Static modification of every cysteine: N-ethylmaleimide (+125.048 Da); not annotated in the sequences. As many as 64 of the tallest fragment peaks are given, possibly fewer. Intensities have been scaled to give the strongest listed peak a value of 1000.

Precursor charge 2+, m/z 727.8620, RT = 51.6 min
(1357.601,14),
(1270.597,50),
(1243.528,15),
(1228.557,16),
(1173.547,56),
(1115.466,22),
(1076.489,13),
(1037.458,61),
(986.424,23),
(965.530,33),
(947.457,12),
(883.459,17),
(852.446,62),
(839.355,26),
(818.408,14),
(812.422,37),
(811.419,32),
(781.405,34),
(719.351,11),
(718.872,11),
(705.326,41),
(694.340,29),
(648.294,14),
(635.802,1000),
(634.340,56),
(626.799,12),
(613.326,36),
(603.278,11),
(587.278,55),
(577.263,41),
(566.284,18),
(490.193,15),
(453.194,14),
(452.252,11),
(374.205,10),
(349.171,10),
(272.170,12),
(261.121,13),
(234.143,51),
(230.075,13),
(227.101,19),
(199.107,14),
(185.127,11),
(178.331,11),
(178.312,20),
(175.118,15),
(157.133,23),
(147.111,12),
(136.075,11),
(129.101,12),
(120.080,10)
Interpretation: ALPPEEIGAPMDSK
Est. probability: 99%
Other candidates: none found
Mass error: -1.9 ppm
Intensity explained: 69%
Residues whose order the peaks leave open: A1-L2, P10-M11
Annotated peaks:
y1-H2O+	129.101
y1+	147.111
a2+	157.133
b2+	185.127
internal PE-CO	199.107
internal PE	227.101
y2+	234.143
y3+	349.171
internal PPEE	453.194
internal PPEEI	566.284
y5+	577.263
y11++	587.278
y12-H2O++	626.799
y12++	635.802
y6+	648.294
y7+	705.326
precursor-H2O++	718.872
precursor-NH3++	719.351
y8+	818.408
y9+	947.457
y10+	1076.489
y11+	1173.547
y12+	1270.597

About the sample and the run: Organisms in this study: Yarrowia lipolytica and Rhodotorula toruloides. Cleaved with trypsin. Fragmented by HCD.